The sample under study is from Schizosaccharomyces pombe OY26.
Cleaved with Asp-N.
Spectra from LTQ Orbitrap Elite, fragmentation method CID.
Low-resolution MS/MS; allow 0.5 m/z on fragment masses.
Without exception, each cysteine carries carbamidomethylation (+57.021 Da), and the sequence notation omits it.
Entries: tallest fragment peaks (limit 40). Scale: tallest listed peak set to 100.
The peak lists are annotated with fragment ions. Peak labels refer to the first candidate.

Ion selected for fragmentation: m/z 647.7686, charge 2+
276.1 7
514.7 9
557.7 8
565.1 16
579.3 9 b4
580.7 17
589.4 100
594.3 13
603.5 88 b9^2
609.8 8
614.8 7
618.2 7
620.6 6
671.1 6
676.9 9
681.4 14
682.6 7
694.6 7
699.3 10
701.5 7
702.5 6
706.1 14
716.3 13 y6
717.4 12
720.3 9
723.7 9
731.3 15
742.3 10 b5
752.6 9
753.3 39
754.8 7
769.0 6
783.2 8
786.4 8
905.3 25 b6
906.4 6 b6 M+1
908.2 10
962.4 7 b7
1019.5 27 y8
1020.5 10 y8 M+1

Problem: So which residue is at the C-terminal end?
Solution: Alanine (A)

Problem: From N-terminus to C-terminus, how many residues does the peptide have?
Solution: The peptide is 10 residues long.

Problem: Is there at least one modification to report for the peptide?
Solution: Modifications to report: none.

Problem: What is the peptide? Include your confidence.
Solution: DCFRYYGGWA - 99%

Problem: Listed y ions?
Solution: y6 and y8.

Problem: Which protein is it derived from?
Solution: Putative aldehyde dehydrogenase-like protein C9E9.09c (SPAC9E9.09c, O14293), residues 129 to 138.

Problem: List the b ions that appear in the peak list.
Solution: b4, b5, b6, b7 and b9.